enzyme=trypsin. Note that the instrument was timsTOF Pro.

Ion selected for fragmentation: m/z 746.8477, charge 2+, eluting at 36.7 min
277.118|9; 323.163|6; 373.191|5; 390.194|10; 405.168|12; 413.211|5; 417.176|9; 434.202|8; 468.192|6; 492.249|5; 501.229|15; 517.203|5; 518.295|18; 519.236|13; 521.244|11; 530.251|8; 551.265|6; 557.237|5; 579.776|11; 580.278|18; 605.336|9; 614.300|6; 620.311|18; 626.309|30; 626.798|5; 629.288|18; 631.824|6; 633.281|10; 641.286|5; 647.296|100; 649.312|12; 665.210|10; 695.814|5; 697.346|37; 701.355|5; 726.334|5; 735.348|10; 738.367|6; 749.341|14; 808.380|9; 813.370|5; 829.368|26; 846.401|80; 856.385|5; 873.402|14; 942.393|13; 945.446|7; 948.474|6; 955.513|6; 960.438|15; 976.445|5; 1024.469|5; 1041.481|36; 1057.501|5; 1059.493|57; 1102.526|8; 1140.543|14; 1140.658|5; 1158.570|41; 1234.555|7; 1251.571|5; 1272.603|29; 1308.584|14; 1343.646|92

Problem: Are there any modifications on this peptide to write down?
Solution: The answer is no.

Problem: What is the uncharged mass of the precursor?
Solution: In daltons, 1491.681, from (m/z − 1.00728) × 2.

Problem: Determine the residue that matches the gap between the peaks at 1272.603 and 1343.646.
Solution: Spacing 71.043 -> alanine (A), residue mass 71.037.

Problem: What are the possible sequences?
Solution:
- EIFEQPESVVNAM, 99%

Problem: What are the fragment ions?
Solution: 277.118 (int FE); 417.176 (y4-17); 434.202 (y4); 501.229 (b4-18); 519.236 (b4); 620.311 (y6); 626.309 (int PESVVN); 629.288 (b5-18); 647.296 (b5); 726.334 (b6-18); 749.341 (y7); 829.368 (y8-17); 846.401 (y8); 856.385 (b7-17); 873.402 (b7); 960.438 (b8); 1041.481 (b9-18); 1059.493 (b9); 1140.543 (b10-18); 1158.570 (b10); 1272.603 (b11); 1343.646 (b12)

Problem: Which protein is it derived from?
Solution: glutamine--fructose-6-phosphate transaminase (isomerizing) (PDIGIT_LOCUS15211, A0A9W4UTY2), residues 339 to 351.

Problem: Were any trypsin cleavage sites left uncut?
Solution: None.

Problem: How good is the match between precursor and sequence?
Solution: Theoretical m/z = 746.8530, thus error = -7.2 ppm.

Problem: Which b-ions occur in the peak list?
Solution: b4, b5, b7, b8, b9, b10, b11 and b12.